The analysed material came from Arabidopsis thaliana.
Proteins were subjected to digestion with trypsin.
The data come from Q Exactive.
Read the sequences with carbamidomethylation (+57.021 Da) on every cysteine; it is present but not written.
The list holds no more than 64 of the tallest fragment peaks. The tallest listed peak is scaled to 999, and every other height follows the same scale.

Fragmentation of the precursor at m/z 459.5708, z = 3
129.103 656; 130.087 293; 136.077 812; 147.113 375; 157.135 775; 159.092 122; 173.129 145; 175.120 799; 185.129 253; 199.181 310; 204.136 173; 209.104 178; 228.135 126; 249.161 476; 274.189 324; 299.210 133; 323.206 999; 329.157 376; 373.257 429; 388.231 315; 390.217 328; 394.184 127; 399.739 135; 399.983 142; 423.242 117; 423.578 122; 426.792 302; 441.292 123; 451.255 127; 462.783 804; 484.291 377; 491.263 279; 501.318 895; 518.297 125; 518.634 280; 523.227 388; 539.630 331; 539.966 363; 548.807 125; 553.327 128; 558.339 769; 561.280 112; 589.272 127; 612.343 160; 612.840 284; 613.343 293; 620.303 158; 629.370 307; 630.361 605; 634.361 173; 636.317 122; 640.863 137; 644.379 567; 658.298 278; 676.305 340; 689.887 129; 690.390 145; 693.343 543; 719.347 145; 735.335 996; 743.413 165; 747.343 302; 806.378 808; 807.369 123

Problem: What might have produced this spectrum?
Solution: DRGPYSAEQVVR (confident, 99%)

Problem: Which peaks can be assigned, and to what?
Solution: y1 at 175.120, y2 at 274.189, y3 at 373.257, y4 at 501.318, y5 at 630.361, b3 at 329.157, b5 at 589.272, b6 at 676.305, b7 at 747.343, y4-17 at 484.291, y5-18 at 612.343, b6-18 at 658.298, a5 at 561.280, a7 at 719.347, Imm-Y at 136.077

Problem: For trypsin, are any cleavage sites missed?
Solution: Missed sites: 1, after R2.